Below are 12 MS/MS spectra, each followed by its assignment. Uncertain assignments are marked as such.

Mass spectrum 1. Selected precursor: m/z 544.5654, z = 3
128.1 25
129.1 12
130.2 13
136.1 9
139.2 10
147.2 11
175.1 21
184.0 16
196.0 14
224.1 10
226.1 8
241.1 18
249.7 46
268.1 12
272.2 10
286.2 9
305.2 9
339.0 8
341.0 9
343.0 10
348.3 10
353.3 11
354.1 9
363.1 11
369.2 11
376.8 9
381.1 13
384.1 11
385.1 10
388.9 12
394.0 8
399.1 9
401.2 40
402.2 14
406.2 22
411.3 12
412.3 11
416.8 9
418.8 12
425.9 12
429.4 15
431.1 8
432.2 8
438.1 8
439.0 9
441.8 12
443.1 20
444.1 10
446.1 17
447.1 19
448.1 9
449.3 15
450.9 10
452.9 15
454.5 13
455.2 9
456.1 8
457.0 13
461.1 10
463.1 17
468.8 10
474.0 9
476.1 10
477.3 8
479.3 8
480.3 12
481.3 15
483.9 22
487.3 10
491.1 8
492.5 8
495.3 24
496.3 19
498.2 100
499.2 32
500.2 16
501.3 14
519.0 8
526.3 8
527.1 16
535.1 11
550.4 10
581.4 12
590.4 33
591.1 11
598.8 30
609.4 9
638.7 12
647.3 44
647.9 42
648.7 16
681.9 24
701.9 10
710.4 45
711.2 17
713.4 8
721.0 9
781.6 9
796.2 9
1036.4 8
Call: GGGS(+79.97)PPRDDSQPPER - 0.99
Mass error: +0.4 ppm
Organism: Mus musculus
Annotation:
ion	m/z
y1	175.1
b4-H3PO4	241.1
y4 2+	249.7
b4	339.0
y3	401.2
y3 13C	402.2
b9-H3PO4 2+	411.3
y4	498.2
y4 13C	499.2
y9 2+	550.4
y10 2+	598.8
y11 2+	647.3
y13-H3PO4 2+	710.4
y6	713.4

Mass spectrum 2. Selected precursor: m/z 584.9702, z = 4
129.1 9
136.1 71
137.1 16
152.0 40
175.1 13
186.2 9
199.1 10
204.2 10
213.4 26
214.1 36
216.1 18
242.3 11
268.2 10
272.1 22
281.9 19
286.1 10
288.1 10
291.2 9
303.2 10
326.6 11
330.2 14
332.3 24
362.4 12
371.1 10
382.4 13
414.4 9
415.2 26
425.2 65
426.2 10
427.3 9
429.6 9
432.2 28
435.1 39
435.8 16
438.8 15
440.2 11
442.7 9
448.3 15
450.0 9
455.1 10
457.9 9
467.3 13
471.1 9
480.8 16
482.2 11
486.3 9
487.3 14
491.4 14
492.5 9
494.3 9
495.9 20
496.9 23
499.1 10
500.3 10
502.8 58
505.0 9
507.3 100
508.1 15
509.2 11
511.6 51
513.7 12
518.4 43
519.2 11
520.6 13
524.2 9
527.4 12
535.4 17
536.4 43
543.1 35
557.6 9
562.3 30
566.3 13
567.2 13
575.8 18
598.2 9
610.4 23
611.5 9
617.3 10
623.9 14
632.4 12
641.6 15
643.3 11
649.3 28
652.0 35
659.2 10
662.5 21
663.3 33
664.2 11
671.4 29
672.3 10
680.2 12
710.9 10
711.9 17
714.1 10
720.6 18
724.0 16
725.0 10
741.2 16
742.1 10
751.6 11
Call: REEQT(+79.97)DT(+79.97)S(+79.97)DGESVTHHIR - 0.40; or REEQT(+79.97)DT(+79.97)SDGES(+79.97)VTHHIR - 0.35; or REEQT(+79.97)DTS(+79.97)DGES(+79.97)VTHHIR - 0.20
Organism: Mus musculus
Annotation for the first candidate:
ion	m/z
a1	129.1
y1	175.1
b2	286.1
y2	288.1
b3	415.2
y3	425.2
y3 13C	426.2
y9 2+	518.4
b4	543.1
y4	562.3
y10 2+	575.8
b9 2+ or y16-H3PO4 3+	652.0
y11 2+	659.2
y5	663.3
y5 13C	664.2
b10 2+	680.2

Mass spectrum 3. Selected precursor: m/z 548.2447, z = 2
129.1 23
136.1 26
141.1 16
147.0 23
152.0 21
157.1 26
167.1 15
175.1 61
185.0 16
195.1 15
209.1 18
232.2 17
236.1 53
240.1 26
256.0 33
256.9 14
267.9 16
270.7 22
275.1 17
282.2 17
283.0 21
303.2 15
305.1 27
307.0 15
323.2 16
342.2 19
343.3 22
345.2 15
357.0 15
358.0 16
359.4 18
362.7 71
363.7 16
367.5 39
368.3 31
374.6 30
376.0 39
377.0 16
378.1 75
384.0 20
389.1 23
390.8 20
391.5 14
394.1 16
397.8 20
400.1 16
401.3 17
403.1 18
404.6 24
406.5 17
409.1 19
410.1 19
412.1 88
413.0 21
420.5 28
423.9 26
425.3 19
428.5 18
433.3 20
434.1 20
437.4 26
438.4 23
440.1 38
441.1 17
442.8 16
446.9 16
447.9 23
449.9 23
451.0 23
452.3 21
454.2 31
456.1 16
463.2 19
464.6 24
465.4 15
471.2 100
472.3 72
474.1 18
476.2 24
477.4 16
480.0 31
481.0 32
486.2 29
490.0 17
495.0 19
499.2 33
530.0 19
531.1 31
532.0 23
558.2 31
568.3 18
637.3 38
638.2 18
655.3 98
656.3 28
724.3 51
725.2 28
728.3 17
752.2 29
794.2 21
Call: SSVS(+79.97)PSPAAGR - 0.70; or SS(+79.97)VSPSPAAGR - 0.15; or S(+79.97)SVSPSPAAGR - 0.10
Organism: Mus musculus
Annotation for the first candidate:
ion	m/z
a2	147.0
b2-H2O or y1-H2O	157.1
y1 or b2	175.1
y2	232.2
y5 2+	236.1
y3	303.2
b4-H3PO4	343.3
y8-H3PO4 2+	362.7
b5-H3PO4	440.1
y5	471.2
prec-H3PO4 2+	499.2
y6	558.2
y7	655.3
y7 13C	656.3
y8-H3PO4	724.3
y8-H3PO4 13C	725.2

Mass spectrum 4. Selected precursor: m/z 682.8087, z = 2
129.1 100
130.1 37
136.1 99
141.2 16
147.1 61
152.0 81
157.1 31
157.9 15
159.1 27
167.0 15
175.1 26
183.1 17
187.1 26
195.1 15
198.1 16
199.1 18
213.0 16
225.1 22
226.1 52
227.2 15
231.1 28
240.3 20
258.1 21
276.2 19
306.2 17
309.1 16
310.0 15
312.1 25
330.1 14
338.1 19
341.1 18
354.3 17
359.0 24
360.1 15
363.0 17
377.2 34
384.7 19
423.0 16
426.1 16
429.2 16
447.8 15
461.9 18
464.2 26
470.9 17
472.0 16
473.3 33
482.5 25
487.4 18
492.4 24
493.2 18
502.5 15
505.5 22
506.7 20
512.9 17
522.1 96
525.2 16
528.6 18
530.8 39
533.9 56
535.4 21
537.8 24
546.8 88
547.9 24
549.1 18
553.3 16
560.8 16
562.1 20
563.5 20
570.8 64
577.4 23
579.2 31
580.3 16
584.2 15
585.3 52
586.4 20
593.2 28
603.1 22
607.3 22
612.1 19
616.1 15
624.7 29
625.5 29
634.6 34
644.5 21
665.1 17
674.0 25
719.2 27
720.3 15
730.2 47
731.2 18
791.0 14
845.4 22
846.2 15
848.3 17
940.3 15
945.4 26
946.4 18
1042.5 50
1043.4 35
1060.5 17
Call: GVT(+79.97)SPLHTDTEK - 0.95
Mass error: +0.6 ppm
Organism: Mus musculus
Annotation:
ion	m/z
a2 or y1-H2O	129.1
y1	147.1
b2	157.1
y2-H2O	258.1
y2	276.2
b3	338.1
y3	377.2
b5	522.1
y5	593.2
prec-H2O 2+	674.0
y6	730.2
y6 13C	731.2

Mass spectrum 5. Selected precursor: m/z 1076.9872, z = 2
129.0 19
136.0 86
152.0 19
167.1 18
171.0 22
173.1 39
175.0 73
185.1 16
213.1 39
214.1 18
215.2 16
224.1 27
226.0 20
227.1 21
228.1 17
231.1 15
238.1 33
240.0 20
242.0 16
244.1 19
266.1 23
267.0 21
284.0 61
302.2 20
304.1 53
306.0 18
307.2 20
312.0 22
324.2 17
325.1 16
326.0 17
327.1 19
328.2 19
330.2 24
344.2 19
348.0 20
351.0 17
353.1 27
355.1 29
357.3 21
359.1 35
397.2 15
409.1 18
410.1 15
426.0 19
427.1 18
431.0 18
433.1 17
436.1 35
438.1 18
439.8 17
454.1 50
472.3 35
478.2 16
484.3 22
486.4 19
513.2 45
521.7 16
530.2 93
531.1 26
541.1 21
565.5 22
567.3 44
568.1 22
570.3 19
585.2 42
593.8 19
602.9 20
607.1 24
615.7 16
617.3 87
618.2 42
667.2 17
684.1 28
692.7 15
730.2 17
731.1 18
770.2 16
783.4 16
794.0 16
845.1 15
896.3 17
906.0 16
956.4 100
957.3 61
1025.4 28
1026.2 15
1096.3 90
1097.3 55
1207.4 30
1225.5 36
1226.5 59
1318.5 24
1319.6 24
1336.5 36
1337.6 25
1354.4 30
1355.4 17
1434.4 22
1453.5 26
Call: ETASTLVQEAS(+79.97)PELSPEER - 0.95
Mass error: +1.2 ppm
Organism: Mus musculus
Annotation:
ion	m/z
y1	175.0
b2-H2O	213.1
b2	231.1
b3-H2O	284.0
b3	302.2
y2	304.1
y3	433.1
y4	530.2
y4 13C	531.1
b6-H2O	585.2
y5	617.3
y5 13C	618.2
y6	730.2
y8	956.4
y8 13C	957.3
y9-H3PO4	1025.4
y9-H3PO4 13C	1026.2
y10-H3PO4	1096.3
y10-H3PO4 13C	1097.3
y11-H3PO4	1225.5

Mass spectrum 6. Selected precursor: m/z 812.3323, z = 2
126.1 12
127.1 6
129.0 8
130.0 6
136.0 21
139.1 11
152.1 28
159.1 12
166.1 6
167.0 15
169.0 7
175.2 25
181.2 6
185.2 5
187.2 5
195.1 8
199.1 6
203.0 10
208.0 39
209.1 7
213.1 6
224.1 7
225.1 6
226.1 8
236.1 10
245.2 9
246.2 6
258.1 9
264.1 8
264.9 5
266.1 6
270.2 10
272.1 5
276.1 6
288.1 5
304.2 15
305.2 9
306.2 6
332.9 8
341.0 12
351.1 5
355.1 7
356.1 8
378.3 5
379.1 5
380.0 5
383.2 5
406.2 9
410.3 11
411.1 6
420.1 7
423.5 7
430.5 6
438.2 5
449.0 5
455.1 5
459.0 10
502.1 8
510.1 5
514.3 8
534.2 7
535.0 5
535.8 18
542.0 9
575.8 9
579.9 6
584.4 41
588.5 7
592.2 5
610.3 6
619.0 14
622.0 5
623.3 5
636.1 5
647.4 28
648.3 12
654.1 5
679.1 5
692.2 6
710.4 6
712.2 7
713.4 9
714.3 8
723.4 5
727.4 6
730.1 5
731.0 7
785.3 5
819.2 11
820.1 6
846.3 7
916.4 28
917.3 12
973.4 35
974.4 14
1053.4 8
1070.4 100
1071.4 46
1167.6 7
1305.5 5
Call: DSSS(+79.97)PPGPGDLTEER - 0.90
Mass error: +2.4 ppm
Organism: Mus musculus
Annotation:
ion	m/z
y1	175.2
b2-H2O	185.2
b2	203.0
b3-H2O	272.1
y2	304.2
y7 2+	410.3
y8 2+	459.0
y4	534.2
y10 2+	535.8
y11 2+	584.4
b7-H3PO4	610.3
y12-H3PO4 2+	619.0
a6	623.3
y5	647.4
y5 13C	648.3
y7	819.2
y7 13C	820.1
y8	916.4
y8 13C	917.3
y9	973.4
y9 13C	974.4
y10-NH3	1053.4
y10	1070.4
y10 13C	1071.4
y11	1167.6

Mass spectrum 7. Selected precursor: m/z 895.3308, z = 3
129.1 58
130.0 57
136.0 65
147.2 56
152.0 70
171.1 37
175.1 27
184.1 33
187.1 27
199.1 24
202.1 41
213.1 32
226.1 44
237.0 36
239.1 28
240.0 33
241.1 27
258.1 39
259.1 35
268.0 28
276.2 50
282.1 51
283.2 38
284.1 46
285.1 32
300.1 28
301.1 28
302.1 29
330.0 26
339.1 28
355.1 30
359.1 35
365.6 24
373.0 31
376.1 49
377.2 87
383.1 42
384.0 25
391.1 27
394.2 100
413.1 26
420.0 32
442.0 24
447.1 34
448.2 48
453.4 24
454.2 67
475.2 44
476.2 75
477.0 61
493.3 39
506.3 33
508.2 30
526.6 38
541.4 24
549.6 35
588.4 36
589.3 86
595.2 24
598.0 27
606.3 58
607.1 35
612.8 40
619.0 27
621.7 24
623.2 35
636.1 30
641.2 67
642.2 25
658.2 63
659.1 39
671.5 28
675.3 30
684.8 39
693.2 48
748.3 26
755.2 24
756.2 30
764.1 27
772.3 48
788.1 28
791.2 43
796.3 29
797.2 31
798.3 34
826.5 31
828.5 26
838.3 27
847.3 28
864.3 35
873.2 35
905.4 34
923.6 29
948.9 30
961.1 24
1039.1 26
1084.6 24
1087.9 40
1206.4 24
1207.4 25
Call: QQHVISTEEGDMMET(+79.97)NS(+79.97)TDDEK - 0.45; or QQHVISTEEGDMMETNS(+79.97)T(+79.97)DDEK - 0.35; or QQHVISTEEGDMMET(+79.97)NST(+79.97)DDEK - 0.15
Organism: Mus musculus
Annotation for the first candidate:
ion	m/z
y1	147.2
b2-H2O	239.1
y2	276.2
y3	391.1
b3	394.2
b4	493.3
y4	506.3
b5	606.3
b11 2+	612.8
y6-H2O	756.2
y12 2+	788.1
b8	923.6

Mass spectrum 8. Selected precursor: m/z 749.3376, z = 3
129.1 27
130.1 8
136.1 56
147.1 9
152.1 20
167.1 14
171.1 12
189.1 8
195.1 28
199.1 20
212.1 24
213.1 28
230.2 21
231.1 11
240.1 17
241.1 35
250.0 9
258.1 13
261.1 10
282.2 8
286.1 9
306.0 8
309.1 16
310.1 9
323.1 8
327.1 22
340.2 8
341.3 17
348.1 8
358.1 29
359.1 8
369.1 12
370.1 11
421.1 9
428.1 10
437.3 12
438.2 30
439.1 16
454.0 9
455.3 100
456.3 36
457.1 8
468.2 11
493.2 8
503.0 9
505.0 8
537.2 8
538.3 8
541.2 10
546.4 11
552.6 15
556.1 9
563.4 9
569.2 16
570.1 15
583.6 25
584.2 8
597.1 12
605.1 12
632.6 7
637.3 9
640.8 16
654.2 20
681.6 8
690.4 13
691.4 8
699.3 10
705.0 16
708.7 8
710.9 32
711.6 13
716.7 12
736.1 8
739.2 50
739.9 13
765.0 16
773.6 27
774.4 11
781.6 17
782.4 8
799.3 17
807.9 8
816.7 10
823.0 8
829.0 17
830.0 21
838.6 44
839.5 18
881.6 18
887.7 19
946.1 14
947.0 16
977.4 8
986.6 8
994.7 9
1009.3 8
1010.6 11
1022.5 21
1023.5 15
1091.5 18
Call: QEES(+79.97)ESPVDRPLTENPPNK - 0.65; or QEESES(+79.97)PVDRPLTENPPNK - 0.35
Organism: Mus musculus
Annotation for the first candidate:
ion	m/z
y1-H2O	129.1
y1	147.1
a2	230.2
b2-H2O	240.1
b2-NH3	241.1
b2	258.1
y2	261.1
y3-H2O	340.2
y3	358.1
b3-H2O	369.1
y4-NH3	438.2
y4	455.3
y4 13C	456.3
y13 3+	493.2
b9 2+	541.2
y5	569.2
y10 2+	583.6
y11 2+	640.8
y12 2+	690.4
prec-H3PO4 3+	716.7
y13 2+	739.2
y7	799.3

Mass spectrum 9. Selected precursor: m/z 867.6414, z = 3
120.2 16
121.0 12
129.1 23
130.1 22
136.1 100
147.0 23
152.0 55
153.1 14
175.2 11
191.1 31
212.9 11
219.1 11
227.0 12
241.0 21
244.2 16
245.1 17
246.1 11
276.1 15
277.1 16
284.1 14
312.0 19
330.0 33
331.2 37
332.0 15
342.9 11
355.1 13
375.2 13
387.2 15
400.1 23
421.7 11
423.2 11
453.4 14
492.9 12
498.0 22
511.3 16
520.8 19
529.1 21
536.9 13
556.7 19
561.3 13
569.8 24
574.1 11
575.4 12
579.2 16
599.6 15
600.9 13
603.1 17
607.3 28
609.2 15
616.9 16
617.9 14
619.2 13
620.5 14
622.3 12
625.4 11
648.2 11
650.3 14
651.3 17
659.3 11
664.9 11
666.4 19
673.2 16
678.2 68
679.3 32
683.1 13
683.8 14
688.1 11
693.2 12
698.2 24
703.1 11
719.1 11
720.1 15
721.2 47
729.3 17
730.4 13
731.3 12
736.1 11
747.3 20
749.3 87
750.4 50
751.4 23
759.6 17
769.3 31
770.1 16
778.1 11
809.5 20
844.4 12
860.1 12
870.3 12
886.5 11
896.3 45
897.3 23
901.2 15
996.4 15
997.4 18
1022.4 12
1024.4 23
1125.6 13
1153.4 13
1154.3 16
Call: RTEGYAAFQEDS(+79.97)S(+79.97)GDEAES(+79.97)PSK - 0.98
Mass error: -0.3 ppm
Organism: Mus musculus
Annotation:
ion	m/z
imm. Y	136.1
y1	147.0
b2-NH3	241.0
y3	331.2
b7 2+	375.2
b3	387.2
y4-H3PO4	400.1
b5	607.3
b6	678.2
b6 13C	679.3
y6	698.2
y7-H3PO4	729.3
b7	749.3
b7 13C	750.4
y8-H3PO4 or y14-H2O 2+	844.4
b8	896.3
b8 13C	897.3
y9-H3PO4	901.2
b9	1024.4
b10	1153.4

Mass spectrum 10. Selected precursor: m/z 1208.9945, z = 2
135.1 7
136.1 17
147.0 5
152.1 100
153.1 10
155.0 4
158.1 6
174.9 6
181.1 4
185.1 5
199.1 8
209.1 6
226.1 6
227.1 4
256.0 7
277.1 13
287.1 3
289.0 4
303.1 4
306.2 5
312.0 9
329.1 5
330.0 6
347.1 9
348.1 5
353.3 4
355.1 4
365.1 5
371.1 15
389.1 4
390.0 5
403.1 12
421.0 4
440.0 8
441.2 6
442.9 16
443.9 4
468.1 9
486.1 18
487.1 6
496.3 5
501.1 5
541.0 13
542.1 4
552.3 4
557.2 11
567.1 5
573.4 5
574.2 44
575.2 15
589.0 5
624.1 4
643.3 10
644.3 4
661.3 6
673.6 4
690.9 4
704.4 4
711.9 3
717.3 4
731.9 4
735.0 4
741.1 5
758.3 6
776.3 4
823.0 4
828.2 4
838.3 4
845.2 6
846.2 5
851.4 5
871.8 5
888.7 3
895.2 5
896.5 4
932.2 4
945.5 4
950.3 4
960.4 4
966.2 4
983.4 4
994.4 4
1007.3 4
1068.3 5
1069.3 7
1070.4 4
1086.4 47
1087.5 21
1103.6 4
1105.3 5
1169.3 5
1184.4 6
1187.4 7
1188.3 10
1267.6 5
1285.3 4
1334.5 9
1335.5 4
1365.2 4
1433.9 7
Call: EPSSPGTDDVFTPGSS(+79.97)DSPSSQR - 0.50; or EPSSPGTDDVFTPGS(+79.97)SDSPSSQR - 0.25; or EPSSPGTDDVFTPGSSDS(+79.97)PSSQR - 0.15; or EPSSPGTDDVFT(+79.97)PGSSDSPSSQR - 0.10
Organism: Mus musculus
Annotation for the first candidate:
ion	m/z
y1-NH3	158.1
a2	199.1
b2-H2O	209.1
y2	303.1
y5-NH3	557.2
y5	574.2
y5 13C	575.2
y6-H2O or y12 2+	643.3
y6	661.3
y7-H2O	758.3
y7	776.3
y10-H2O	1069.3
y11-H3PO4	1086.4
y11	1184.4
y12-H3PO4	1187.4
y13-H3PO4	1334.5
y13-H3PO4 13C	1335.5

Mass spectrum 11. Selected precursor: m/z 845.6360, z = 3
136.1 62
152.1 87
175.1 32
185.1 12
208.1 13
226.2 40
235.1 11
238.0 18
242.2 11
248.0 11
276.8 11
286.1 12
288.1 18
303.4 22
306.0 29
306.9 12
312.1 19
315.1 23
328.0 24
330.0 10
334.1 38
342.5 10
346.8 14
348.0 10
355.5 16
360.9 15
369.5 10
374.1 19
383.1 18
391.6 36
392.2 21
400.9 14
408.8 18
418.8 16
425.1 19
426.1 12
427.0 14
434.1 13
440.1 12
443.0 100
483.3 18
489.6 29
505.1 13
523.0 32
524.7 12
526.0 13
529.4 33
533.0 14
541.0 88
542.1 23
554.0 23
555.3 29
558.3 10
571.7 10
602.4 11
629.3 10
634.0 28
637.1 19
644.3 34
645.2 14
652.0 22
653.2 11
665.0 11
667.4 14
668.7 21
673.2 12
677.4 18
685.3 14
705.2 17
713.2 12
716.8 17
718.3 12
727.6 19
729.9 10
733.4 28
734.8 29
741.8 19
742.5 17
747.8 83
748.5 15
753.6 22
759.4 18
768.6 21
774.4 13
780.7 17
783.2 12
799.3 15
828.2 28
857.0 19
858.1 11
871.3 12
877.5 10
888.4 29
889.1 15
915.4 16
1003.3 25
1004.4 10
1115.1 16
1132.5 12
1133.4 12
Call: RRTS(+79.97)S(+79.97)DDES(+79.97)EEDEDDLLQR - 0.75; or RRT(+79.97)SS(+79.97)DDES(+79.97)EEDEDDLLQR - 0.20; or RRT(+79.97)S(+79.97)SDDES(+79.97)EEDEDDLLQR - 0.05
Organism: Mus musculus
Annotation for the first candidate:
ion	m/z
y2 2+	152.1
y1	175.1
b4-H3PO4 2+	242.2
b4-H3PO4	483.3
y4	529.4
y5	644.3
y5 13C	645.2
y6	759.4
y7	888.4
y8	1003.3
y8 13C	1004.4
y9	1132.5

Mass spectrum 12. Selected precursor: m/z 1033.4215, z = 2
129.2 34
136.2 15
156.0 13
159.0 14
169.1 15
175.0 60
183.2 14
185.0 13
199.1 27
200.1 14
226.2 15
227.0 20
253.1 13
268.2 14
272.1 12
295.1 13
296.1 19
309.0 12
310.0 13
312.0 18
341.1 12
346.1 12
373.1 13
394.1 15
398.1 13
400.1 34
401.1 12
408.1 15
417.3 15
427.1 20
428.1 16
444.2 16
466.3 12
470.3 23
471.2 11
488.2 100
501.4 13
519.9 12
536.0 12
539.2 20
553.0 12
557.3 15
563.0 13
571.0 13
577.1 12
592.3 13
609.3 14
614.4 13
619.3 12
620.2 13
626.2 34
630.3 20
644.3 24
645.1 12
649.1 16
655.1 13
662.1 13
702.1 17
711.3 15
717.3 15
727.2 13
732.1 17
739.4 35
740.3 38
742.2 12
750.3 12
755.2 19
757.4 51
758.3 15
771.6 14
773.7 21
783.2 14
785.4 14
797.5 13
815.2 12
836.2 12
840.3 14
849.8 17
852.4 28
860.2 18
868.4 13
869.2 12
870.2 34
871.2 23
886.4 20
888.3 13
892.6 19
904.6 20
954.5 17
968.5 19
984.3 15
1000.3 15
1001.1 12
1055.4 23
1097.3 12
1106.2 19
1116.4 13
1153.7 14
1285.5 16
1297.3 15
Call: LLSSS(+79.97)DDDANILSS(+79.97)PTDR - 0.50; or LLS(+79.97)SSDDDANILSS(+79.97)PTDR - 0.30; or LLSS(+79.97)SDDDANILSS(+79.97)PTDR - 0.10
Organism: Mus musculus
Annotation for the first candidate:
ion	m/z
y1	175.0
a2	199.1
b2	227.0
y2-H2O	272.1
b3-H2O	296.1
y3-H2O or a4	373.1
b5-H3PO4 or y4-H2O	470.3
y4	488.2
y5-H3PO4	557.3
y6-H3PO4	644.3
y6-H3PO4 13C	645.1
y5 or a6	655.1
y6	742.2
y7-H3PO4	757.4
y7-H3PO4 13C	758.3
b8-H3PO4	815.2
y8-H3PO4	870.2
y8-H3PO4 13C	871.2
b9-H3PO4	886.4
y8	968.5
b9	984.3
b10-H3PO4	1000.3
y12-H3PO4	1285.5

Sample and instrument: The sample material stems from Mus musculus. Measured on Orbitrap Fusion Lumos. Expect fragment mass errors of up to 0.5 m/z.